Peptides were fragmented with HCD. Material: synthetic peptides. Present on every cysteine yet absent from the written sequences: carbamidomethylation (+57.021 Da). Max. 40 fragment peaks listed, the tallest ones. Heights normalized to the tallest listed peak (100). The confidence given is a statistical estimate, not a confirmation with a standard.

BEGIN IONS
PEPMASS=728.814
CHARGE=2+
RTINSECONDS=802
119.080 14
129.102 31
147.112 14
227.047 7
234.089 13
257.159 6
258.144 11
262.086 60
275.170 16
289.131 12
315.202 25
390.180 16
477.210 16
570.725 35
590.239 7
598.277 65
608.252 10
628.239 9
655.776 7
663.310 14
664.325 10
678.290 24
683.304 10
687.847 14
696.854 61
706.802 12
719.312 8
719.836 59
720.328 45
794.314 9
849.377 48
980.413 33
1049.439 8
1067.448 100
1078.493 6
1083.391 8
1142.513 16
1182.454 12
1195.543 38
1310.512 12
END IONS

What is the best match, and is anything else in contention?
TCKSMGECEVQK 99%

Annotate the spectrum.
129.10 -> y(1)-H2O, 147.11 -> y(1), 234.09 -> a(2), 257.16 -> y(2)-H2O, 258.14 -> y(2)-NH3, 262.09 -> b(2), 275.17 -> y(2), 289.13 -> int. CK, 390.18 -> b(3), 477.21 -> b(4), 590.24 -> b(5)-H2O, 598.28 -> y(10) 2+, 608.25 -> b(5), 663.31 -> y(5), 678.29 -> y(11) 2+, 794.31 -> b(7), 849.38 -> y(7), 980.41 -> y(8), 1049.44 -> y(9)-H2O, 1067.45 -> y(9), 1083.39 -> b(9), 1182.45 -> b(10), 1195.54 -> y(10), 1310.51 -> b(11)

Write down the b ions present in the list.
b2, b3, b4, b5, b7, b9, b10 and b11.

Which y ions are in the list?
y1, y2, y5, y7, y8, y9, y10 and y11.

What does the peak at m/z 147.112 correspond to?
Peak at m/z 147.112, assigned y(1): the last residue (K), charge 1+.